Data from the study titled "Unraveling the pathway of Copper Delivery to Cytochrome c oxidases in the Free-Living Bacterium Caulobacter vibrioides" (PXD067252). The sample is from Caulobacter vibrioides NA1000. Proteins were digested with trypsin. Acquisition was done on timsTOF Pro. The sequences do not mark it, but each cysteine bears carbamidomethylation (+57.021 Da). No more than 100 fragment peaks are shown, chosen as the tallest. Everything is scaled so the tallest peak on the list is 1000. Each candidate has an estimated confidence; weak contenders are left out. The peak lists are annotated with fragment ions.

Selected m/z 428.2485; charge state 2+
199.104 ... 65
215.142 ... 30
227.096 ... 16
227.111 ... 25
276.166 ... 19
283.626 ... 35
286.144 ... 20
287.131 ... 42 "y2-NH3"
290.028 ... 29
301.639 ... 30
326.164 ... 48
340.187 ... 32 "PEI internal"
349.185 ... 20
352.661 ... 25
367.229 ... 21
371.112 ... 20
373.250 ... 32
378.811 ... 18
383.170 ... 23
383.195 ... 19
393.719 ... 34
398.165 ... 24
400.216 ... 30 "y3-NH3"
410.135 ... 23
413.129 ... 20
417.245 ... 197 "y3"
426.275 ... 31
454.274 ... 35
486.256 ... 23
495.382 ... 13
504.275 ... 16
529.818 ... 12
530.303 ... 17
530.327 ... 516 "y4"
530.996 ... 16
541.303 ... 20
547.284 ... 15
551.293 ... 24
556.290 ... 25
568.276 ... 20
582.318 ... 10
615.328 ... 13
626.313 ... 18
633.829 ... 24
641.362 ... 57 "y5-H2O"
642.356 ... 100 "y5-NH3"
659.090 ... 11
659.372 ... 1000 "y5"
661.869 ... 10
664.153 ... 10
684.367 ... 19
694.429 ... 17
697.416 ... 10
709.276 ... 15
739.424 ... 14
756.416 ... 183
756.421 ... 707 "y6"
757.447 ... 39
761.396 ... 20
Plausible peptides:
1) VPEIIER [very strong]
Mods: none; Error: -4.3 ppm; Backbone bonds with an ion: 4 of 6; Source protein: ATP-dependent DNA helicase recG (recG, A0A0H3C9J8); Neutral mass: 854.482 Da; Order not fixed by the main ion series: I5-R7